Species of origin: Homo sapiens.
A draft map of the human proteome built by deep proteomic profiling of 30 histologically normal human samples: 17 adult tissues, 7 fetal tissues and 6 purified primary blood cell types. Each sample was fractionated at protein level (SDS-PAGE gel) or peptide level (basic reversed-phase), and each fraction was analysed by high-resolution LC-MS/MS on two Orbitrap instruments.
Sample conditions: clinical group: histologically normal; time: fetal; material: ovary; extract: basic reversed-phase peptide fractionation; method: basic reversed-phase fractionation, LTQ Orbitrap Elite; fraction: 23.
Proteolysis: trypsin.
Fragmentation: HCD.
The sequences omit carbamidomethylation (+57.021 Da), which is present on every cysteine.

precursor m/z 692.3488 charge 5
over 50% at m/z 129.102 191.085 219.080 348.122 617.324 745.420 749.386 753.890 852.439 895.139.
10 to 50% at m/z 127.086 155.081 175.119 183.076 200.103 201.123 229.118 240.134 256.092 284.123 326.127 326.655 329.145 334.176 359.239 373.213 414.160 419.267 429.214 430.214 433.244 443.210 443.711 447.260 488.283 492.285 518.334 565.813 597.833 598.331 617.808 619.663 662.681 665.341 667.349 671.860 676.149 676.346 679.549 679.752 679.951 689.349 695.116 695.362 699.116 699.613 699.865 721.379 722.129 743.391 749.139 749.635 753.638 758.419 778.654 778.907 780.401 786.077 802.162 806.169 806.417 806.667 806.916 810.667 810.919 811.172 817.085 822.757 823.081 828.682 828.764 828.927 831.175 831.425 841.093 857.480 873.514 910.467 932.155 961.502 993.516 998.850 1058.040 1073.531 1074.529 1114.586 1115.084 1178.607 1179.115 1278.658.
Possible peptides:
1) M[Oxidation]AEVEAQKAQQLEEARLQEEEQKKEELAR (very high, 99%)
Modified residues: oxidation on M1
Formula: C143H241N43O54S
Calculated monoisotopic mass: 3456.7155 Da
Precursor error: -2.3 ppm
Intensity explained: 41%
Backbone bonds with an ion: 18 of 28
From protein: Targeting protein for Xklp2 (TPX2, Q9ULW0)
Residues: 678-706
Precursor neutral mass: 3456.708 Da
Peak annotations:
mz,ion
155.081,b2-CH4SO
175.119,y1
191.085,a2
219.080,b2
284.123,b3-CH4SO
329.145,internal EAQ
348.122,b3
359.239,y3
373.213,y6++
443.210,b8-H2O++
488.283,y4
492.285,y8-H2O++
565.813,y9++
617.324,y5
619.663,y15+++
662.681,y16+++
679.549,precursor-CH4SO^5
679.752,precursor-CH4SO^5 isotope
679.951,precursor-CH4SO^5 2nd isotope
743.391,y18+++
745.420,y6
786.077,y19+++
806.417,y13-H2O++
806.916,y13-NH3++
828.764,y20+++
852.439,y21+++
873.514,y7
895.139,y22+++
910.467,b9-CH4SO
961.502,y24+++
993.516,y16++
1058.040,y17++
1114.586,y18++
1115.084,y18++ isotope
1178.607,y19++
1179.115,y19++ isotope